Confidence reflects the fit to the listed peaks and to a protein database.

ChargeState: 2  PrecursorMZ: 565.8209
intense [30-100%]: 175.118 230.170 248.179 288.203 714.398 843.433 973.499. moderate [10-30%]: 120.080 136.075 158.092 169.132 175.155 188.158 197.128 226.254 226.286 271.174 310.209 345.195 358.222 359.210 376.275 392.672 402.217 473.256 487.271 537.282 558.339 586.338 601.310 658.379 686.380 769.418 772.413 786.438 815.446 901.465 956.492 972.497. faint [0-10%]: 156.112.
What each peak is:
175.118 y1
288.203 y2
658.379 y5
786.438 y6
345.195 b1
473.256 b2
586.338 b3
714.398 b4
843.433 b5
158.092 y1-17
271.174 y2-17
769.418 y6-17
558.339 a3
815.446 a5
230.170 cleaved tag
Sequence: (tmt)-DQLQEIR - 99%
Formula: C45[13C]4H84N13[15N]O16
Calculated monoisotopic mass: 1129.6294 Da
Error: -1.9 ppm
Matched intensity: 57%
Precursor neutral mass: 1129.627 Da
Order not fixed by the main ion series: none

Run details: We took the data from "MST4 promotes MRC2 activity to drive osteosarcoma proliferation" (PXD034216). Sample from Homo sapiens. Recorded for this sample: strain: SaOS-2; material: osteosarcoma cells; tmt mix: MST4 overexpression and empty vector control, three replicates each. Peptides were generated by digestion with trypsin. Mass spectrometer: Orbitrap Fusion. Fragmentation method: HCD.